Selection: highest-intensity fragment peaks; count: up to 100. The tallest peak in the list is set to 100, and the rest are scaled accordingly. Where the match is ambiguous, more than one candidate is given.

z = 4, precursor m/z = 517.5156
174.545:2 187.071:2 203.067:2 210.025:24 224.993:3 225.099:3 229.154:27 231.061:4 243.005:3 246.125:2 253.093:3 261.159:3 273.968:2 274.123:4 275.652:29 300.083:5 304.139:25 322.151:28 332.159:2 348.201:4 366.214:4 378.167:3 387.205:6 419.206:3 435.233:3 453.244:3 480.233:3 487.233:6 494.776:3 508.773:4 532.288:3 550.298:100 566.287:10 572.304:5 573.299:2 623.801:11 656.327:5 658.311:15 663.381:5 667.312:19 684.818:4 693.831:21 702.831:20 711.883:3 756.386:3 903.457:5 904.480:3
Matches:
* KKADEPSFIDDSAIPSHPL: almost certain, 99%
Mass error: +0.6 ppm
Ions assigned: 187.071 (internal AD) | 203.067 (internal DS) | 225.099 (internal SH) | 229.154 (y2) | 231.061 (internal DD) | 261.159 (internal FI) | 275.652 (y5^2+) | 304.139 (internal PSH-H2O) | 322.151 (internal PSH) | 332.159 (internal PSF) | 348.201 (y3-H2O) | 366.214 (y3) | 419.206 (internal PSHP) | 435.233 (y4-H2O) | 453.244 (y4) | 508.773 (b9^2+) | 532.288 (y5-H2O) | 550.298 (y5) | 566.287 (b10^2+) | 572.304 (b5) | 623.801 (b11^2+) | 656.327 (y12^2+) | 658.311 (b12-H2O^2+) | 663.381 (y6) | 667.312 (b12^2+) | 693.831 (b13-H2O^2+) | 702.831 (b13^2+) | 756.386 (b7) | 903.457 (b8)

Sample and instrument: Experimental condition: organism: Tityus metuendus; material: crude soluble venom; extract: multi-enzymatic limited digestion (trypsin, Glu-C, chymotrypsin); method: nanoLC-MS/MS, Q Exactive Plus, positive mode, DDA Top12. Frag. method: HCD.